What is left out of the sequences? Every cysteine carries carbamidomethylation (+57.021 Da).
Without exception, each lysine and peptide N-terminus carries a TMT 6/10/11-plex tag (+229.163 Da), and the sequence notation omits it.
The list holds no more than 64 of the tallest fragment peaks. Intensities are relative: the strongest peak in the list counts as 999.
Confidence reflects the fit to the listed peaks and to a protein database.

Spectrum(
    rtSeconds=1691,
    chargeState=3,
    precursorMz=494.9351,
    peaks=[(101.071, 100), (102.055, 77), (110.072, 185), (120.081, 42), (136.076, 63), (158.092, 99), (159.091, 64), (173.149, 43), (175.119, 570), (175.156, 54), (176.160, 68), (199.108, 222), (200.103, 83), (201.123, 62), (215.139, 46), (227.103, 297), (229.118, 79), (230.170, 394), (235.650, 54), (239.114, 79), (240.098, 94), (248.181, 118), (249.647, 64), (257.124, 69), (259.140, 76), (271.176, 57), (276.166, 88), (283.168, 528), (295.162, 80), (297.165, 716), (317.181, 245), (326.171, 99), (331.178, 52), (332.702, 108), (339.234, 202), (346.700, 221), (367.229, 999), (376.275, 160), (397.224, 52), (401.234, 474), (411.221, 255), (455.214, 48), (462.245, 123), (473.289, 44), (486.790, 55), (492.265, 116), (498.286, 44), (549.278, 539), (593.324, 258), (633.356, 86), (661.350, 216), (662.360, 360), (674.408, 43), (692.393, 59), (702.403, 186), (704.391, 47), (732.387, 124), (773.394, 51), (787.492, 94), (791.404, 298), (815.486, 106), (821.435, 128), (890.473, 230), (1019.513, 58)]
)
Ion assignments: y1 +R at 175.119 | y2 +T at 276.166 | y3 +W at 462.245 | y4 +S at 549.278 | y5 +I at 662.360 | y6 +E at 791.404 | y7 +V at 890.473 | y8 +E at 1019.513 | b1 +H at 367.229 | b3 +PE at 593.324 | b3²⁺ at 297.165 | b4 +V at 692.393 | b4²⁺ at 346.700 | b5 +E at 821.435 | b5²⁺ at 411.221 | y1-NH3 at 158.092 | y2-NH3 at 259.140 | y6-H2O at 773.394 | a1 at 339.234 | internal PE-CO at 199.108 | internal IS at 201.123 | internal PE at 227.103 | internal EV at 229.118 | internal PEV at 326.171 | internal PEVE at 455.214 | imm(E) at 102.055 | imm(H) at 110.072 | imm(W) at 159.091 | cleaved tag at 230.170
First choice: HPEVEISWTR
Match probability: 99%
Modified residues: only the fixed ones
Elemental formula: C64[13C]4H104N17[15N]O19
Error: +0.3 ppm
Intensity explained: 64%
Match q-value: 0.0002
Neutral mass: 1481.783 Da
Order not fixed by the main ion series: none

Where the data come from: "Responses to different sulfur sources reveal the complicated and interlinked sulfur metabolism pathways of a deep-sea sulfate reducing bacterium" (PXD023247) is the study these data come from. The sample originates from Oceanidesulfovibrio marinus. Recorded for this sample: run type: fraction series; strain: CS1; material: cells. Cleaved with trypsin. Which instrument and fragmentation? Q Exactive Plus and HCD.